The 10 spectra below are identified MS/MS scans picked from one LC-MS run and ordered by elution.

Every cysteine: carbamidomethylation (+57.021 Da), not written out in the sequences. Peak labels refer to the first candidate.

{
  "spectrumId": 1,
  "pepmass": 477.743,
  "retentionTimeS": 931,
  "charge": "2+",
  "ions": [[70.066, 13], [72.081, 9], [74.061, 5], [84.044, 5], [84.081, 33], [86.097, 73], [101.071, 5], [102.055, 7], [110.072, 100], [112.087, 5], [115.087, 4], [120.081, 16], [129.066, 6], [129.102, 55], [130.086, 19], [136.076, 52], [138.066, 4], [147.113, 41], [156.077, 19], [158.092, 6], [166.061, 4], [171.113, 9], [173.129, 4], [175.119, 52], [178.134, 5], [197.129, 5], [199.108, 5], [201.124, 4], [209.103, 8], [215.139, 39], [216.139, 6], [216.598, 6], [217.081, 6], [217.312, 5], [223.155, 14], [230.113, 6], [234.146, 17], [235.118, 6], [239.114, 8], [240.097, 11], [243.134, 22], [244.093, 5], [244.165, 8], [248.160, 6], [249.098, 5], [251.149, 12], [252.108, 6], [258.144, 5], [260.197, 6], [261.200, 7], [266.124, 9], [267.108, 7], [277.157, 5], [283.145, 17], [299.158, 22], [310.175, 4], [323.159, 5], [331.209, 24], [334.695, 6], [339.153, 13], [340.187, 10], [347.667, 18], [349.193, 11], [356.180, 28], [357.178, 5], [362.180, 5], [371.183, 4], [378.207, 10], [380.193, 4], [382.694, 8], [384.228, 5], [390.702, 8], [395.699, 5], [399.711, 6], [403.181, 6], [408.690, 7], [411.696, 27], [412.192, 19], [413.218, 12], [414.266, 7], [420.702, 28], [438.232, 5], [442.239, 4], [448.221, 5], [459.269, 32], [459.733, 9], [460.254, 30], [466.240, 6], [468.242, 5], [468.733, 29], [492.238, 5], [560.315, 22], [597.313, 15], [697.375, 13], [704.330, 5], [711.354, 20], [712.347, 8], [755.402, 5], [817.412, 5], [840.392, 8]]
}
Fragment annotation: 147.113 [y1 +K] | 310.175 [y2 +Y] | 438.232 [y4 +AG] | 704.330 [y6 +EH] | 817.412 [y7 +L] | 251.149 [b2 +HL] | 380.193 [b3 +E] | 323.159 [b6²⁺ +HAG] | 129.102 [y1-H2O] | 130.086 [y1-NH3] | 362.180 [b3-H2O] | 223.155 [a2] | 468.733 [prec-H2O²⁺] | 266.124 [HAG internal] | 84.044 [immonium E-H2O] | 84.081 [immonium K-NH3] | 86.097 [immonium L/I] | 102.055 [immonium E] | 110.072 [immonium H] | 136.076 [immonium Y]
Assignment: HLEHAGYK (confidence 85%) / IENHEGVR isolated at M+1 (confidence 5%)
Source protein: Phosphomannomutase 2 (Pmm2, Q9Z2M7)
Species: Mus musculus

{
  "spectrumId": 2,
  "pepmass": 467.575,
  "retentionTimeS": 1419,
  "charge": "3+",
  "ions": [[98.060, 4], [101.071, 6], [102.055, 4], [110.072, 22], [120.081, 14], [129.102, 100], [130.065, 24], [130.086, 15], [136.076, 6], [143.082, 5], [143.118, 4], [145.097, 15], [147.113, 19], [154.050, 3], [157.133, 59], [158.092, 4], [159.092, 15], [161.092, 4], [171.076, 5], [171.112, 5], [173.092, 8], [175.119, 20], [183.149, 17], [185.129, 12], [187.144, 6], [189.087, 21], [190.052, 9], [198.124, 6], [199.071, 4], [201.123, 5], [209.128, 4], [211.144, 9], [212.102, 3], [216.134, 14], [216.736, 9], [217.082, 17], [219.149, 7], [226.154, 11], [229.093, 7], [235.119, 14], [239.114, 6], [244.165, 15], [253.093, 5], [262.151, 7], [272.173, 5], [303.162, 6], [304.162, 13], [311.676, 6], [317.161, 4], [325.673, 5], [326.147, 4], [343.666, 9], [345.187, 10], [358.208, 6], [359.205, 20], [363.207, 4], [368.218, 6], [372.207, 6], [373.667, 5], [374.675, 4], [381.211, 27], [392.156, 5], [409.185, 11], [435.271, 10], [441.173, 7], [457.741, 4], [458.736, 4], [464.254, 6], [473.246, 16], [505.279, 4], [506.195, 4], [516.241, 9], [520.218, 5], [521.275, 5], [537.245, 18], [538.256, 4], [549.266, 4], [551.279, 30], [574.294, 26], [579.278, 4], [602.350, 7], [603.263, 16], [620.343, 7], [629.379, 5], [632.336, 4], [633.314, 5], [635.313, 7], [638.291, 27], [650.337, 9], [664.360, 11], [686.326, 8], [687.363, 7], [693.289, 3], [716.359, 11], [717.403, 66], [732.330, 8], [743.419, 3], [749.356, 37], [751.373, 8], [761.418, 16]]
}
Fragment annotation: 175.119 [y1 +R] | 262.151 [y2 +S] | 409.185 [y3 +M[+15.9949]] | 537.245 [y4 +Q] | 638.291 [y5 +T] | 751.373 [y6 +L] | 226.154 [b2 +KP] | 464.254 [b4 +HT] | 650.337 [b5 +W] | 325.673 [b5²⁺] | 158.092 [y1-NH3] | 345.187 [y3-CH4SO] | 392.156 [y3-NH3] | 473.246 [y4-CH4SO] | 520.218 [y4-NH3] | 574.294 [y5-CH4SO] | 579.278 [y9-H2O²⁺] | 209.128 [b2-NH3] | 632.336 [b5-H2O] | 633.314 [b5-NH3] | 317.161 [b5-NH3²⁺] | 101.071 [immonium Q] | 110.072 [immonium H] | 159.092 [immonium W]
Assignment: KPHTWLTQM[+15.9949]SR (confidence 99%)
Source protein: Myosin XVB (Myo15b, I7HPW8)
Species: Mus musculus

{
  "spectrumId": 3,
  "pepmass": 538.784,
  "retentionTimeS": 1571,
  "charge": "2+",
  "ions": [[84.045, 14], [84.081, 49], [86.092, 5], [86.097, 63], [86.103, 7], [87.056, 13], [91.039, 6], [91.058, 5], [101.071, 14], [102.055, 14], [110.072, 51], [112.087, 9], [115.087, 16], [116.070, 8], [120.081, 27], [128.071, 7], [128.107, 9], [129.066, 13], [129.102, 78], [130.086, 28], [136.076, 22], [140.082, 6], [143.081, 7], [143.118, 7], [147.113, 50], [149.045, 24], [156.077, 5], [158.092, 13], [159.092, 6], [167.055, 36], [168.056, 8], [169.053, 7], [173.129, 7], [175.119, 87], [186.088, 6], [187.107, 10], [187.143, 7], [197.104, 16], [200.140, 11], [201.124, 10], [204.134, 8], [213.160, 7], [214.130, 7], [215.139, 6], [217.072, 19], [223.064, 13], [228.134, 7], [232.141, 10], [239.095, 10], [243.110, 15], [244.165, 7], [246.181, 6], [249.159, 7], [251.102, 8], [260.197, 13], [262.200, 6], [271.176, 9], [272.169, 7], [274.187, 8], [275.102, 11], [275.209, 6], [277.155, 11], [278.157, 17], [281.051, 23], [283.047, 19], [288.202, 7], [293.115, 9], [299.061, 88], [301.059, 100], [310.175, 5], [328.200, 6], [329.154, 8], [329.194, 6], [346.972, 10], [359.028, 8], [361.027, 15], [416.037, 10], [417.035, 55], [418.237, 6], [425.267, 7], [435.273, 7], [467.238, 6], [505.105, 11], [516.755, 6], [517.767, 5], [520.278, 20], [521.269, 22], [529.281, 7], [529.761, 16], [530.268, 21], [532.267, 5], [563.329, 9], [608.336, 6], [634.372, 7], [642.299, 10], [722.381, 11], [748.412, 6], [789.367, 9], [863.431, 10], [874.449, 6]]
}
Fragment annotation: 175.119 [y1 +R] | 288.202 [y2 +L] | 435.273 [y3 +F] | 563.329 [y4 +Q] | 634.372 [y5 +A] | 748.412 [y6 +N] | 863.431 [y7 +D] | 214.130 [b2 +GR] | 329.154 [b3 +D] | 642.299 [b6 +NAQ] | 789.367 [b7 +F] | 158.092 [y1-NH3] | 271.176 [y2-NH3] | 418.237 [y3-NH3] | 197.104 [b2-NH3] | 530.268 [prec-NH3²⁺] | 84.045 [immonium Q-NH3] | 86.097 [immonium L/I] | 87.056 [immonium N] | 101.071 [immonium Q] | 112.087 [immonium R-NH3] | 120.081 [immonium F]
Assignment: GRDNAQFLR (confidence 99%)
Source protein: Arf-GAP with dual PH domain-containing protein 2 (Adap2, Q8R2V5)
Species: Mus musculus

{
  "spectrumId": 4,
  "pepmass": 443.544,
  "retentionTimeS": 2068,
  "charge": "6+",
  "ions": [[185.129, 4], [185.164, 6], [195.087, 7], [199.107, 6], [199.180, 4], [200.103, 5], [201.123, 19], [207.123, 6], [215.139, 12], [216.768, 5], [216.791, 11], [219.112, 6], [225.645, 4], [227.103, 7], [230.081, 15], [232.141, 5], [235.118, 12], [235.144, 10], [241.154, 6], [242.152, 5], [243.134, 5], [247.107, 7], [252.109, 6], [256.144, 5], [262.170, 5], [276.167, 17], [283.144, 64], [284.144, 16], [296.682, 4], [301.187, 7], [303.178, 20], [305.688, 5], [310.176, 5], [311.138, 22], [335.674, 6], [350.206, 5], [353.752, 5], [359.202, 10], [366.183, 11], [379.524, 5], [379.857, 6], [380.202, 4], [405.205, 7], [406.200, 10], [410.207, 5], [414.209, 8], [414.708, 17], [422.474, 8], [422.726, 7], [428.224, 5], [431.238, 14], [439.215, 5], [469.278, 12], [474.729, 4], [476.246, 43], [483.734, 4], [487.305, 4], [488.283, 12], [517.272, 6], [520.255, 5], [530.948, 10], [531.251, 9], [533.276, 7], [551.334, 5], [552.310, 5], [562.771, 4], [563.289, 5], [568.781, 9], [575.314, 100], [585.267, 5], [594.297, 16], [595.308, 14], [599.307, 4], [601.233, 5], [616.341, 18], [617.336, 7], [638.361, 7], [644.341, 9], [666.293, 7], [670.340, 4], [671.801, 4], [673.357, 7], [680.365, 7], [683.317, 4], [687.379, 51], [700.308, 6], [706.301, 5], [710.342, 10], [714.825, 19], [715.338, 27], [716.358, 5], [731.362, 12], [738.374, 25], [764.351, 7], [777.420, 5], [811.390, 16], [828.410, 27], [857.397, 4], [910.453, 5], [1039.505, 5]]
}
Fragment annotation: 232.141 [y2 +GR] | 303.178 [y3 +A] | 431.238 [y4 +Q] | 594.297 [y5 +Y] | 731.362 [y6 +H] | 366.183 [y6²⁺] | 828.410 [y7 +P] | 414.708 [y7²⁺] | 714.825 [y12²⁺] | 764.351 [y13²⁺ +V] | 857.397 [y14²⁺ +W] | 410.207 [b11³⁺] | 439.215 [b12³⁺ +S] | 414.209 [y4-NH3] | 811.390 [y7-NH3] | 406.200 [y7-NH3²⁺] | 474.729 [y8-NH3²⁺] | 706.301 [y12-NH3²⁺] | 235.144 [a2] | 252.109 [GHG internal] | 380.202 [HGGK internal] | 585.267 [PWVSD internal]
Assignment: VYM[+15.9949]GHGGKPWVSDFNHPHYQAGR (confidence 90%)
Source protein: Cytosolic non-specific dipeptidase (Cndp2, Q9D1A2)
Species: Mus musculus

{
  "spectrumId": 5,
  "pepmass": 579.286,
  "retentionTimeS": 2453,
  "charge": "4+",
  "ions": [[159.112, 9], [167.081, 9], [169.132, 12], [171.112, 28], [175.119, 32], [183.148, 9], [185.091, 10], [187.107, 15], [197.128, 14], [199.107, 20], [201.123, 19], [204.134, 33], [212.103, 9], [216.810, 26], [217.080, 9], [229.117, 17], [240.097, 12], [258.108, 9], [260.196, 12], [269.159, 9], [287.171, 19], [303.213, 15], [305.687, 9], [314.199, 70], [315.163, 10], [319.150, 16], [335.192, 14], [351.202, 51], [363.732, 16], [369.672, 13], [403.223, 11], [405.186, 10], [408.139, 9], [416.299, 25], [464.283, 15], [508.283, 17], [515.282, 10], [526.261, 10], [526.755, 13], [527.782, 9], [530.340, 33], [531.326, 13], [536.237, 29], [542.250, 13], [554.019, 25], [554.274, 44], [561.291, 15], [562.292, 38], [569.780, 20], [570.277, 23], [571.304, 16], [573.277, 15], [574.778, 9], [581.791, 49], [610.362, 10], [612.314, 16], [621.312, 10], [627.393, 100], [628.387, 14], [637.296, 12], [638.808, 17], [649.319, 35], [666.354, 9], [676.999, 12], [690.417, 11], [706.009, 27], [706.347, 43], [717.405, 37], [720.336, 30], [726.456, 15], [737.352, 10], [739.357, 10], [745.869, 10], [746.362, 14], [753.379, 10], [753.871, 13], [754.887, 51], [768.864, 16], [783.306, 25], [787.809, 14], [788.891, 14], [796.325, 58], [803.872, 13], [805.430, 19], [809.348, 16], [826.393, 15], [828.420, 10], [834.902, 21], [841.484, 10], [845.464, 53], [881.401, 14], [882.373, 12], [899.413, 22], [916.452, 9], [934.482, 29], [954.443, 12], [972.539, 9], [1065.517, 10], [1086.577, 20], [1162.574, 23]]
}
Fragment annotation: 335.192 [y3 +STK] | 690.417 [y6 +KNI] | 805.430 [y7 +D] | 403.223 [y7²⁺] | 934.482 [y8 +E] | 1065.517 [y9 +M] | 1162.574 [y10 +P] | 581.791 [y10²⁺] | 753.379 [y13²⁺ +LTE] | 788.891 [y14²⁺ +A] | 526.261 [y14³⁺] | 676.999 [y18³⁺] | 706.009 [y19³⁺ +S] | 554.019 [y20⁴⁺ +P] | 199.107 [b2 +TP] | 369.672 [b7²⁺] | 405.186 [b8²⁺ +A] | 573.277 [y10-NH3²⁺] | 637.296 [y11-H2O²⁺] | 720.336 [b7-H2O] | 171.112 [a2] | 574.778 [prec-H2O⁴⁺] | 554.274 [y20⁴⁺ isotope] | 706.347 [y19³⁺ isotope]
Assignment: TPSVESHALTEPMEDKNISTK (confidence 99%)
Source protein: Myosin XVB (Myo15b, I7HPW8)
Species: Mus musculus

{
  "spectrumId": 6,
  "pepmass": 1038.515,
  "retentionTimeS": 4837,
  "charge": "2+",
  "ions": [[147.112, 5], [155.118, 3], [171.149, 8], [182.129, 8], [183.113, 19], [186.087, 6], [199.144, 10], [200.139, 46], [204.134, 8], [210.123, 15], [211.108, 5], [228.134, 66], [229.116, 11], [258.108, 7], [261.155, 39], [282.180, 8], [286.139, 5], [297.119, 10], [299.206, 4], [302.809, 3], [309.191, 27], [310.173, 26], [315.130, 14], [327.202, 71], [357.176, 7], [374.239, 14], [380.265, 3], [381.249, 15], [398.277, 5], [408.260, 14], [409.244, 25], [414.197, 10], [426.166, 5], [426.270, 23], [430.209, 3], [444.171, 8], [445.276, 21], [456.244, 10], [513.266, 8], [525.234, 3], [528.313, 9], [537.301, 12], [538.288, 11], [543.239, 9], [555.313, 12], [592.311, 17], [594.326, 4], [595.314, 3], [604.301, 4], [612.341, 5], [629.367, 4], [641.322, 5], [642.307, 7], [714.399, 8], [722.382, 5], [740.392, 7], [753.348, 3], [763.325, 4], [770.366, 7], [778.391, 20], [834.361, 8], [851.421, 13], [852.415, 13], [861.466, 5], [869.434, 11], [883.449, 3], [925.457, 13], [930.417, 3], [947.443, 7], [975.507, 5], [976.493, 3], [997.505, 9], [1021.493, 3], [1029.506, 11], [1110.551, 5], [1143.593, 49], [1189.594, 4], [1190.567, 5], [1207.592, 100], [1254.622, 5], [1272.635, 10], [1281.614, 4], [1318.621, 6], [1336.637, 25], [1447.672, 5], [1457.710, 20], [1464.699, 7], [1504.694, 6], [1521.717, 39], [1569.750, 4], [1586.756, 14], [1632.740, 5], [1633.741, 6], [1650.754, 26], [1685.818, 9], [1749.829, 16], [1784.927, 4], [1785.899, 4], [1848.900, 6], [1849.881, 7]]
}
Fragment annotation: 147.112 [y1 +K] | 204.134 [y2 +G] | 261.155 [y3 +G] | 374.239 [y4 +L] | 445.276 [y5 +A] | 592.311 [y6 +M[+15.9949]] | 778.391 [y7 +W] | 925.457 [y8 +F] | 1207.592 [y11 +PAN] | 604.301 [y11²⁺] | 1336.637 [y12 +E] | 1464.699 [y13 +Q] | 1521.717 [y14 +G] | 1650.754 [y15 +E] | 1749.829 [y16 +V] | 1848.900 [y17 +V] | 228.134 [b2 +QV] | 327.202 [b3 +V] | 426.270 [b4 +V] | 555.313 [b5 +E] | 740.392 [b7 +GQ] | 869.434 [b8 +E] | 528.313 [y6-CH4SO] | 861.466 [y8-CH4SO] | 975.507 [y9-CH4SO] | 1143.593 [y11-CH4SO] | 1190.567 [y11-NH3] | 1272.635 [y12-CH4SO] | 1318.621 [y12-H2O] | 1447.672 [y13-NH3] | 1457.710 [y14-CH4SO] | 1504.694 [y14-NH3] | 1586.756 [y15-CH4SO] | 1632.740 [y15-H2O] | 1633.741 [y15-NH3] | 1685.818 [y16-CH4SO] | 210.123 [b2-H2O] | 211.108 [b2-NH3] | 309.191 [b3-H2O] | 310.173 [b3-NH3] | 408.260 [b4-H2O] | 409.244 [b4-NH3] | 537.301 [b5-H2O] | 538.288 [b5-NH3] | 594.326 [b6-H2O] | 722.382 [b7-H2O] | 851.421 [b8-H2O] | 852.415 [b8-NH3] | 1281.614 [b12-NH3] | 200.139 [a2] | 299.206 [a3] | 398.277 [a4] | 1029.506 [prec-H2O²⁺] | 171.149 [VV-CO internal] | 186.087 [GQ internal] | 199.144 [VV internal] | 229.116 [VE internal] | 258.108 [QE internal] | 286.139 [VEG internal] | 297.119 [EGQ-H2O internal] | 315.130 [EGQ internal] | 414.197 [VEGQ internal] | 430.209 [PANF internal] | 444.171 [EGQE internal] | 763.325 [PANFWM[+15.9949] internal]
Assignment: QVVVEGQEPANFWM[+15.9949]ALGGK (confidence 99%)
Source protein: Villin-1 (Vil1, Q62468)
Species: Mus musculus

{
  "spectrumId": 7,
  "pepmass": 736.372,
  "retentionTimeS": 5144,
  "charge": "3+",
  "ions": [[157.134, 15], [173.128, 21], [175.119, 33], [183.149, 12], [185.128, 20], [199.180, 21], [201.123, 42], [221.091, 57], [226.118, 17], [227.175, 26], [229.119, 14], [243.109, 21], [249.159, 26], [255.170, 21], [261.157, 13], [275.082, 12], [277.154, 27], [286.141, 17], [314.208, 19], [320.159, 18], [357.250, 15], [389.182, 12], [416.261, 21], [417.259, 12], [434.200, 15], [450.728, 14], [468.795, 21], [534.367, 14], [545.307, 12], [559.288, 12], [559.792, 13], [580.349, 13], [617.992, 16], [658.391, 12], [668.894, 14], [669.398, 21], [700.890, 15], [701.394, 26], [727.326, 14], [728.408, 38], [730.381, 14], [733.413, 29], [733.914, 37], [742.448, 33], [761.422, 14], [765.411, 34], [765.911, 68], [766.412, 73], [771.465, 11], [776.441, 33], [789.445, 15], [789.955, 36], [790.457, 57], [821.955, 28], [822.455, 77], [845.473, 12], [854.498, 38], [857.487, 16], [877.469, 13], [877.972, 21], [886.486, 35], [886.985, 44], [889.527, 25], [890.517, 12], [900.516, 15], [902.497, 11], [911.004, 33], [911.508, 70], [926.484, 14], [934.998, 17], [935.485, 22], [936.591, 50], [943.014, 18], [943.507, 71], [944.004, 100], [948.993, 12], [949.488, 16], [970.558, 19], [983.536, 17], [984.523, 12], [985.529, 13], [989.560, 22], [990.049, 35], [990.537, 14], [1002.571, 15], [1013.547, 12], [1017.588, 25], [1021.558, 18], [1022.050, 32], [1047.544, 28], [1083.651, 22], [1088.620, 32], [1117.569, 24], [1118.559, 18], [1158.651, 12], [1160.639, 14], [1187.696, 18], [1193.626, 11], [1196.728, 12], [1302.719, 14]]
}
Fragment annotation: 357.250 [y3 +PLK] | 936.591 [y8] | 468.795 [y8²⁺] | 1083.651 [y9 +F] | 275.082 [b2 +CN] | 727.326 [b7] | 730.381 [prec-H2O³⁺]
Assignment: CNPVQGAM[+15.9949]YSFPQIQLPLK (confidence 90%)
Source protein: Alanine aminotransferase 1 (Gpt, Q8QZR5)
Species: Mus musculus

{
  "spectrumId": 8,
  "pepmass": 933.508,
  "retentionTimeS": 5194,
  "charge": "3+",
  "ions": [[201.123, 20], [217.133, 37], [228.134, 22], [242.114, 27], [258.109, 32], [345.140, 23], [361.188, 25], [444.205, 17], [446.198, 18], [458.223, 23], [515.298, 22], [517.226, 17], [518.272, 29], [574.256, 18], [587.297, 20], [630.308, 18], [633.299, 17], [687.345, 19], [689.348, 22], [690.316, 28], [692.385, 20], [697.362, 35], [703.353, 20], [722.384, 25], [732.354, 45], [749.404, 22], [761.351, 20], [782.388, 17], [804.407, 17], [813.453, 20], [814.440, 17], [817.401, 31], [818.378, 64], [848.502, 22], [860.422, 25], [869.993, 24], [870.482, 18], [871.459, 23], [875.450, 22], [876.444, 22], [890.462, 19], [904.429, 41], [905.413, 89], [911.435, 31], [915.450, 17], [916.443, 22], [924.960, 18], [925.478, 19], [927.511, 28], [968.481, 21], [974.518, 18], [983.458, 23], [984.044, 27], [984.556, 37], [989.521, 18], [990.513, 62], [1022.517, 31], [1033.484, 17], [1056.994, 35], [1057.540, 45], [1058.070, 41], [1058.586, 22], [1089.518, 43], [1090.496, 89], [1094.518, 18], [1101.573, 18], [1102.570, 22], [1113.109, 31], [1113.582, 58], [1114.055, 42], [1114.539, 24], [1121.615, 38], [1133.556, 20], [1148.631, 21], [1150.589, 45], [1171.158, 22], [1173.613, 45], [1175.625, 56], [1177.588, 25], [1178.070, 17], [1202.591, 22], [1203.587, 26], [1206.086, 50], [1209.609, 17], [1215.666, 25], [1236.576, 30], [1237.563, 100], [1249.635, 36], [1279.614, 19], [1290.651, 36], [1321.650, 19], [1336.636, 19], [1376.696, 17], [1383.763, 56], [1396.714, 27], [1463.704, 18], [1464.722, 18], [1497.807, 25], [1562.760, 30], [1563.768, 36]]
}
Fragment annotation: 848.502 [y7] | 1383.763 [y12] | 692.385 [y12²⁺] | 1497.807 [y13 +N] | 749.404 [y13²⁺] | 869.993 [y15²⁺ +IK] | 927.511 [y16²⁺ +D] | 984.044 [y17²⁺ +L] | 1121.615 [y19²⁺ +QF] | 1171.158 [y20²⁺ +V] | 201.123 [b2 +IS] | 458.223 [b4 +EQ] | 1173.613 [b10] | 813.453 [b14²⁺] | 1113.109 [y19-NH3²⁺]
Assignment: ISEQVQFLDIKNPLGMHNLLAYVR (confidence 90%)
Source protein: Antiviral innate immune response effector IFIT1 (Ifit1, Q64282)
Species: Mus musculus

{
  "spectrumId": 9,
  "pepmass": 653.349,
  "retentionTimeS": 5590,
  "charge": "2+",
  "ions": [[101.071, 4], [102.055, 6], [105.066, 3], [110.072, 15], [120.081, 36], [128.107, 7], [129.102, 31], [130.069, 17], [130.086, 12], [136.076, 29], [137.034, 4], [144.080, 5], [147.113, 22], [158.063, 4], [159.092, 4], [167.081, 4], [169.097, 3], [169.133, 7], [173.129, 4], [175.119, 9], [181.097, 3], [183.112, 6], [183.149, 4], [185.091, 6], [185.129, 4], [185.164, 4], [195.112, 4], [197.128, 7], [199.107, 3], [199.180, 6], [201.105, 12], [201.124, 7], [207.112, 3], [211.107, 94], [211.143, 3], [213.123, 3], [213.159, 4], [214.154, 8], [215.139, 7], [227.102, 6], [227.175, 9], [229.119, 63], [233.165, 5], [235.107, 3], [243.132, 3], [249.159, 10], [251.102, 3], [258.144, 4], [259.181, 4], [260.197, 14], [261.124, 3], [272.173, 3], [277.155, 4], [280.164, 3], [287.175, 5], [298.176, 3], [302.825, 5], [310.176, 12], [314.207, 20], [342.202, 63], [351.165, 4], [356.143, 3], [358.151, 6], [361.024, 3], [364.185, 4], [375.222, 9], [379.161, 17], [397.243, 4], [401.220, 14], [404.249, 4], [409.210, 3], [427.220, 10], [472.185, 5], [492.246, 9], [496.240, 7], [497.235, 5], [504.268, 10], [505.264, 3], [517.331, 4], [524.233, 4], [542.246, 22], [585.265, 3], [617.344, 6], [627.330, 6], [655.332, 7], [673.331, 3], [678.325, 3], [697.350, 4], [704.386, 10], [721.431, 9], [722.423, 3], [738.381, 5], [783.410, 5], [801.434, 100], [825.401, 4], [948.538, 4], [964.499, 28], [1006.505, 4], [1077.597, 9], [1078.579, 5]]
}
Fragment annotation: 147.113 [y1 +K] | 260.197 [y2 +L] | 375.222 [y3 +D] | 504.268 [y4 +E] | 617.344 [y5 +L] | 704.386 [y6 +S] | 801.434 [y7 +P] | 401.220 [y7²⁺] | 964.499 [y8 +Y] | 1077.597 [y9 +L] | 229.119 [b2 +[+42.0106]-SV] | 342.202 [b3 +L] | 505.264 [b4 +Y] | 129.102 [y1-H2O] | 130.086 [y1-NH3] | 211.107 [b2-H2O] | 102.055 [a1] | 201.124 [a2] | 314.207 [a3] | 167.081 [PS-H2O internal] | 185.091 [PS internal] | 185.164 [VL-CO internal] | 213.159 [VL internal] | 215.139 [LE-CO internal] | 243.132 [LE internal] | 249.159 [LY-CO internal] | 261.124 [YP internal] | 277.155 [LY internal] | 280.164 [PSL-H2O internal] | 298.176 [PSL internal] | 427.220 [PSLE internal] | 542.246 [PSLED internal] | 655.332 [PSLEDL internal] | 136.076 [immonium Y]
Assignment: [+42.0106]-SVLYPSLEDLK (confidence 99%)
Source protein: Syntenin-2 (Sdcbp2, Q99JZ0)
Species: Mus musculus

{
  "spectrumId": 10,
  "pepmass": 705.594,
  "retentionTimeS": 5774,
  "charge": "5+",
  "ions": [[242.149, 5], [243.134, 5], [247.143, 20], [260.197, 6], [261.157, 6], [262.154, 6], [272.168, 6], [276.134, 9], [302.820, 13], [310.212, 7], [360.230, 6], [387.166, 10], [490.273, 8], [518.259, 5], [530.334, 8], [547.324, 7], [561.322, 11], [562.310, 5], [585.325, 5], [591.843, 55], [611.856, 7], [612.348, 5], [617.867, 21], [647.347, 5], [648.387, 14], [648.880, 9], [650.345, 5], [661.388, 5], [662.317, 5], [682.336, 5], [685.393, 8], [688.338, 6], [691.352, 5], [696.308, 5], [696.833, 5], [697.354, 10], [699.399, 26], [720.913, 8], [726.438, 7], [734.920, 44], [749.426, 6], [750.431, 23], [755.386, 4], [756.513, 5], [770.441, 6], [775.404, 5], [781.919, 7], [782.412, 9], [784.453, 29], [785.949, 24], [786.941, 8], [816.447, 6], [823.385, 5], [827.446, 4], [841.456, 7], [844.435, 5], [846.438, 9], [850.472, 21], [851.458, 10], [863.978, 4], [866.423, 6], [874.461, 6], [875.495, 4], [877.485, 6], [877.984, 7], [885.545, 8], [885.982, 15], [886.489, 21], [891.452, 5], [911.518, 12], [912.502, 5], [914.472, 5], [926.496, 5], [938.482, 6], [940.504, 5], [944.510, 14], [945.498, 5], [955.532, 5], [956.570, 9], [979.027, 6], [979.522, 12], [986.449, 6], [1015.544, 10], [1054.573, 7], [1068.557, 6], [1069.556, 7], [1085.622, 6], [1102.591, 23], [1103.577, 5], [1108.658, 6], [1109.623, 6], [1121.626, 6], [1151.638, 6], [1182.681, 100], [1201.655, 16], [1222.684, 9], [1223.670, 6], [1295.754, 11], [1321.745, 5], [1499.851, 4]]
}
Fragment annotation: 530.334 [y4] | 756.513 [y6 +LL] | 885.545 [y7 +E] | 956.570 [y8 +A] | 1085.622 [y9 +E] | 1182.681 [y10 +P] | 591.843 [y10²⁺] | 1295.754 [y11 +L] | 648.387 [y11²⁺] | 1499.851 [y13 +GF] | 750.431 [y13²⁺] | 785.949 [y14²⁺ +A] | 850.472 [y15²⁺ +E] | 885.982 [y16²⁺ +A] | 979.027 [y17²⁺ +W] | 247.143 [b2 +FV] | 360.230 [b3 +L] | 911.518 [b9] | 1121.626 [b11 +PI] | 561.322 [b11²⁺] | 617.867 [b12²⁺ +L] | 699.399 [b13²⁺ +Y] | 734.920 [b14²⁺ +A] | 490.273 [b14³⁺] | 784.453 [b15²⁺ +V] | 877.485 [b16²⁺ +W] | 585.325 [b16³⁺] | 841.456 [y15-H2O²⁺] | 243.134 [EL internal] | 261.157 [FL internal] | 276.134 [AGF internal] | 387.166 [WAE internal] | 877.984 [b16²⁺ isotope] | 886.489 [y16²⁺ isotope] | 979.522 [y17²⁺ isotope]
Assignment: FVLSKGHAAPILYAVWAEAGFLPEAELLNLRK (confidence 99%)
Source protein: Transketolase (Tkt, P40142)
Species: Mus musculus

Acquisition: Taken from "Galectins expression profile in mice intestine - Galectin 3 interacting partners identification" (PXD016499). The sample under study is from Mus musculus. The study asks whether glycolipid- and galectin-driven (GL-Lect) endocytosis operates in mouse intestinal enterocytes. Galectins in jejunum enterocyte lysates were enriched with lactose beads and identified by MS. His-tagged galectin-3 bound to jejunum (versus PBS alone) was pulled down with Ni-NTA to identify its binding partners. The sample: strain: C57BL/6; material: jejunum enterocytes. For digestion, trypsin was used. Acquired with HCD fragmentation.